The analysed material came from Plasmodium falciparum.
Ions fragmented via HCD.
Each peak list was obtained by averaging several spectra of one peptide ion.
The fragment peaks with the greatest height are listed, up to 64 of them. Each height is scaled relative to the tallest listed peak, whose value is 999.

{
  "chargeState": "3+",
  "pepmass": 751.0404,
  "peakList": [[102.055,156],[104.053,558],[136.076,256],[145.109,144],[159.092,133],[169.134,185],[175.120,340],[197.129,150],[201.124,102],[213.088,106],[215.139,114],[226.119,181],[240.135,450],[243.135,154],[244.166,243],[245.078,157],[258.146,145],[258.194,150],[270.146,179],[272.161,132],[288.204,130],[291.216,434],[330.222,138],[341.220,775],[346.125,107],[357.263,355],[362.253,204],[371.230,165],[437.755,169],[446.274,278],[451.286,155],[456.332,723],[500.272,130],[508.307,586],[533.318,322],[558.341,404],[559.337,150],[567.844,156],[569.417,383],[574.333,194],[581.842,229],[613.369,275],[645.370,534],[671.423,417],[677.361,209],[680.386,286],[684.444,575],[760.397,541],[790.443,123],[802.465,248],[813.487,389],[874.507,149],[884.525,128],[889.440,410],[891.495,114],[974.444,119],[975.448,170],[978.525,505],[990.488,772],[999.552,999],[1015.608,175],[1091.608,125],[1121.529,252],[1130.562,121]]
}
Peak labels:
175.120 y_1 +R
288.204 y_2 +L
446.274 y_4 +SA
574.333 y_5 +Q
645.370 y_6 +A
760.397 y_7 +D
889.440 y_8 +E
990.488 y_9 +T
1121.529 y_10 +M
258.194 b_1 +[+144.1021]-L
357.263 b_2 +V
456.332 b_3 +V
569.417 b_4 +L
684.444 b_5 +D
813.487 b_6 +E
884.525 b_7 +A
999.552 b_8 +D
245.078 internal DE
272.161 internal SAL
346.125 internal TED
102.055 imm E
104.053 imm M
145.109 intact tag
Candidate: [+144.1021]-LVVLDEADMMTEDAQSALR [0.99]
Mods: an iTRAQ 4-plex tag on the N-terminus; Elemental formula: C91[13C]3H159N24[15N]O34S2; Intensity explained: 47%; Order not shown by the fragments: S16-A17